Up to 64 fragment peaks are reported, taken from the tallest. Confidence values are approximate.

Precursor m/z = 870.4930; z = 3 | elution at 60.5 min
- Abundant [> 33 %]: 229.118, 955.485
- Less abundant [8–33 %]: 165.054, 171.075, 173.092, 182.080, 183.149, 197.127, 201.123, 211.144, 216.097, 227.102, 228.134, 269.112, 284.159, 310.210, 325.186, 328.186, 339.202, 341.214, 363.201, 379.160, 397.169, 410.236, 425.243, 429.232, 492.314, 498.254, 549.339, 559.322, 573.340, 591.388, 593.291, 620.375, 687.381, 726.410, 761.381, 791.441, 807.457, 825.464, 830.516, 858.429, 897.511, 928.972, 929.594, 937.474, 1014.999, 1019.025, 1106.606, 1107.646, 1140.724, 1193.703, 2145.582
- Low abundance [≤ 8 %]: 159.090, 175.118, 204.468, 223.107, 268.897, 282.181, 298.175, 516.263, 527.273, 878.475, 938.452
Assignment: DLVTSPLVPLAPLQPLPPPAPVQSY, 99%
Calculated mass: 2608.4516 Da
Cleavages seen: 12 of 24
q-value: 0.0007
Observed mass: 2608.457 Da
Cleavage: one end was not made by the enzyme
Fragment matches:
182.080: y1+
183.149: PL-CO internal
197.127: VP internal
201.123: a2+
211.144: PL internal
216.097: QS internal
228.134: VQ internal
229.118: b2+
269.112: y2+
282.181: PLA internal
298.175: SPL internal
310.210: PLV internal
325.186: PVQ internal
328.186: b3+
339.202: PLQ internal
363.201: PPPA internal
379.160: y3-H2O+
397.169: y3+
410.236: APLQ internal
429.232: b4+
492.314: PLAPL internal
498.254: b5-H2O+
516.263: b5+
549.339: PLQPL internal
559.322: PPPAPV internal
573.340: PLPPPA internal
591.388: PLVPLA internal
593.291: y5+
620.375: PLAPLQ internal
761.381: y7+
807.457: b8-H2O+
825.464: b8+
858.429: y8+
937.474: y9-H2O+
938.452: y9-NH3+
955.485: y9+

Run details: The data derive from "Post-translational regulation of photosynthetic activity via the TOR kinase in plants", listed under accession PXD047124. Sample origin: Nicotiana benthamiana. Recorded for this sample: material: leaf; treatment: AZD-8055 (TOR inhibitor); dose: 10 µM. Cleavage enzyme: trypsin. Mass spectrometer: Q Exactive. Fragmentation method: HCD.